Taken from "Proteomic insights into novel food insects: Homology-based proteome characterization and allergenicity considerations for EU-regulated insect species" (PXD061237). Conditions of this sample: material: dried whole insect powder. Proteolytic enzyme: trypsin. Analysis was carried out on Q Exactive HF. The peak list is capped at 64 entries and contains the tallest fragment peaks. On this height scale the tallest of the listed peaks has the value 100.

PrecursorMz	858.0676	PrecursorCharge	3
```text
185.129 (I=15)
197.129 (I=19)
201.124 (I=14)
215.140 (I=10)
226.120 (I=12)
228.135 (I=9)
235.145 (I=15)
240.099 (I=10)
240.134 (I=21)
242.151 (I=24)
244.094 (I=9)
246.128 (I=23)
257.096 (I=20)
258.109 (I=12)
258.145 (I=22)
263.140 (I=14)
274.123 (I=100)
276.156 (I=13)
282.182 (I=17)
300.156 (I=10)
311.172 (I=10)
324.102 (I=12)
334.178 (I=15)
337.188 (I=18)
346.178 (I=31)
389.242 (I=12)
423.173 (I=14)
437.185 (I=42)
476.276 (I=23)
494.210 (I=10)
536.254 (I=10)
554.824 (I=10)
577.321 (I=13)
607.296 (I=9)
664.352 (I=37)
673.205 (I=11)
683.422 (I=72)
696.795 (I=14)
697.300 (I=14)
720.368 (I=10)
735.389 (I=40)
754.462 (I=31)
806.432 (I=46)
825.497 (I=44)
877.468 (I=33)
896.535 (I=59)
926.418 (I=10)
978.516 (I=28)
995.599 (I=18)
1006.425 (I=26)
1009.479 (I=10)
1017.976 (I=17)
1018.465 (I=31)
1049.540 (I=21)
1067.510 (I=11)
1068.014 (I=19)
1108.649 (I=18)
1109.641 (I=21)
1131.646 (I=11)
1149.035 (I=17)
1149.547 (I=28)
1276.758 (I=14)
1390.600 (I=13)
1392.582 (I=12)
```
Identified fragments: 276.156: y2, 389.242: y3, 476.276: y4, 577.321: y5, 664.352: y6, 735.389: y7, 806.432: y8, 877.468: y9, 978.516: y10, 1049.540: y11, 274.123: b2, 437.185: b3, 536.254: b4, 607.296: b5, 720.368: b6, 1392.582: b11, 258.145: y2-H2O, 246.128: a2, 300.156: int. ALD, 334.178: int. YVA, 423.173: int. C[+57.0215]YV, 494.210: int. C[+57.0215]YVA
Matches:
* LC[+57.0215]YVALDFEQEMATAAASTSLEK, carrying an aluminium ion in place of three protons (+23.958 Da) at an undetermined site | high, 90%